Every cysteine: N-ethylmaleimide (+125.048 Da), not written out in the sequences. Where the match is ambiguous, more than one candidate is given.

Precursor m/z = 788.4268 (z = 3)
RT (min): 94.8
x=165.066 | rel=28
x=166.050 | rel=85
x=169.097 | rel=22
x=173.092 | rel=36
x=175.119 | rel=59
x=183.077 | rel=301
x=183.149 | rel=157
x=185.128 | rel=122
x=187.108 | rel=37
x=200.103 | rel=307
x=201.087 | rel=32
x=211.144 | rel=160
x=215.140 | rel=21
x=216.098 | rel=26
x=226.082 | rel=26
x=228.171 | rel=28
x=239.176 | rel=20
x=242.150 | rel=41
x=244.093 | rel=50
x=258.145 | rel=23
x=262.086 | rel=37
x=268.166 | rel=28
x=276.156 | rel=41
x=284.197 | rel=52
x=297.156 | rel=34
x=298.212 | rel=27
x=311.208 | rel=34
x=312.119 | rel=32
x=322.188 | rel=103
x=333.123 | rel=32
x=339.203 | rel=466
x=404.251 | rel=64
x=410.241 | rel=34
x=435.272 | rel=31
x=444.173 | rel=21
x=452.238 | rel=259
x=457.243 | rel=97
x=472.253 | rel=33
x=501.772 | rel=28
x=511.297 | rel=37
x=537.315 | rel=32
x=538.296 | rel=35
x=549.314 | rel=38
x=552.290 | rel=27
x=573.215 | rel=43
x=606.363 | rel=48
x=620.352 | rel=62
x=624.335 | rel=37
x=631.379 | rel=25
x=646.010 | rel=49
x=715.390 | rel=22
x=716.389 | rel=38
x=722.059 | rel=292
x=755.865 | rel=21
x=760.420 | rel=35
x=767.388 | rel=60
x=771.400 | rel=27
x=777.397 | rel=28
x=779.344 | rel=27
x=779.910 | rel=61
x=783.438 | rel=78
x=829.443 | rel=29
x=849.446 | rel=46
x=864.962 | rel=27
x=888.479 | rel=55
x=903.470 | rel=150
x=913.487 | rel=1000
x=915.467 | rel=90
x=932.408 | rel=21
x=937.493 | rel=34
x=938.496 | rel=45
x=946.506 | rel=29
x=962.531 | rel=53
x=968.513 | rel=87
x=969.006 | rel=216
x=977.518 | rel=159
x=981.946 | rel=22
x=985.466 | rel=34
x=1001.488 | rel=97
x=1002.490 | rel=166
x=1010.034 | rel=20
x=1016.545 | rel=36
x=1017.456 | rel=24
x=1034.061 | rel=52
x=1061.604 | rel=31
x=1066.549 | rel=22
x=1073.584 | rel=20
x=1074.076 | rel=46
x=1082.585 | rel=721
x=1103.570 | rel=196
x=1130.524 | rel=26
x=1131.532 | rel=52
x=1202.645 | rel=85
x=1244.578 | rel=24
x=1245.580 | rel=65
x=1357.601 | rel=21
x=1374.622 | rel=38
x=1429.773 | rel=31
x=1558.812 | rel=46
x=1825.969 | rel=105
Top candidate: AQPLQPAVENLVSQQENIKEK (very high)
Calculated monoisotopic mass: 2362.2492 Da
Error: +3.9 ppm
Matched intensity: 65%
Taxon: Drosophila melanogaster
Precursor neutral mass: 2362.259 Da
Order taken from the database: A1-Q2, N10-L11, N17-I18, E20-K21
Matched peaks:
276.156  y2 +EK
404.251  y3 +K
631.379  y5 +NI
760.420  y6 +E
888.479  y7 +Q
1016.545  y8 +Q
1103.570  y9 +S
552.290  y9++
1202.645  y10 +V
1429.773  y12 +NL
715.390  y12++
1558.812  y13 +E
779.910  y13++
829.443  y14++ +V
864.962  y15++ +A
1825.969  y16 +P
913.487  y16++
977.518  y17++ +Q
1034.061  y18++ +L
1082.585  y19++ +P
722.059  y19+++
200.103  b2 +AQ
297.156  b3 +P
410.241  b4 +L
538.296  b5 +Q
258.145  y2-H2O
771.400  y13-NH3++
968.513  y17-H2O++
969.006  y17-NH3++
1073.584  y19-H2O++
1074.076  y19-NH3++
183.077  b2-NH3
169.097  int. PA
183.149  int. PL-CO
187.108  int. VS
211.144  int. PL
216.098  int. SQ
226.082  int. EN-H2O
242.150  int. LQ
244.093  int. EN
268.166  int. PAV
339.203  int. QPL
606.363  int. PLQPAV
624.335  int. PAVENL

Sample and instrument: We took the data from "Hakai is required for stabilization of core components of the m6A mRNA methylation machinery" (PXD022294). In terms of species, the sample is from Drosophila melanogaster. Sample details: strain: S2R+; material: cells; silac mix: Hakai knockdown (heavy) vs lacZ control knockdown (light), forward. The protein sample was treated with trypsin for digestion. Acquired on Q Exactive Plus with HCD.